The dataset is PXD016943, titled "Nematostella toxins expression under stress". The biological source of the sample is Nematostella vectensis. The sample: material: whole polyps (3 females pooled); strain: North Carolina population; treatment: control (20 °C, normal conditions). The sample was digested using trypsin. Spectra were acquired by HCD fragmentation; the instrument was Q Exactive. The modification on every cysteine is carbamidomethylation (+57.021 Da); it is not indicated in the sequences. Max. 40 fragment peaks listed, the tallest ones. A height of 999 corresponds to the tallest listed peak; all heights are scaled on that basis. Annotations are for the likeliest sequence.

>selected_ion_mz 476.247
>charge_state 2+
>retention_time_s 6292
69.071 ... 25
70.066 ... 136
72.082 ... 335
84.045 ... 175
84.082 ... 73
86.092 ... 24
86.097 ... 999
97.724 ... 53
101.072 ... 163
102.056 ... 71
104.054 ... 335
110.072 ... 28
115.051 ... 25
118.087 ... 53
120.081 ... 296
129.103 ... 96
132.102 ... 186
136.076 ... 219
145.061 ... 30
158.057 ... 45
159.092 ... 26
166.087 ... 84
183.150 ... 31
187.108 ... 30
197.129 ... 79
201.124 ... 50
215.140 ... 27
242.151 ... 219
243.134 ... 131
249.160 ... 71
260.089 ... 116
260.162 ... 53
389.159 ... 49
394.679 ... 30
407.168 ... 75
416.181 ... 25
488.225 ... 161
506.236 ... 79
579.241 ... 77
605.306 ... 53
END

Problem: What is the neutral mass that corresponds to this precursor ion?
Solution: From (m/z − 1.00728) × 2 we get 950.479 Da.

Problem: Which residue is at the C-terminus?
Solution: Leucine or isoleucine, L/I.

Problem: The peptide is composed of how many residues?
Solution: Residue count: 9.

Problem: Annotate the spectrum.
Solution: 132.102 y1; 260.162 y2; 145.061 b2; 260.089 b3; 416.181 b5; 579.241 b6; 242.151 y2-H2O; 243.134 y2-NH3; 72.082 imm V; 84.045 imm Q-NH3; 86.097 imm L/I; 101.072 imm Q; 136.076 imm Y

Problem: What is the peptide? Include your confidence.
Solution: SGDVGYIQL
Probability: 99%

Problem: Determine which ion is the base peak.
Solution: The signal at m/z 86.097 is annotated imm L/I: the immonium ion of leucine or isoleucine.

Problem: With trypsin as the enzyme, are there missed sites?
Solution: Missed cleavages: none.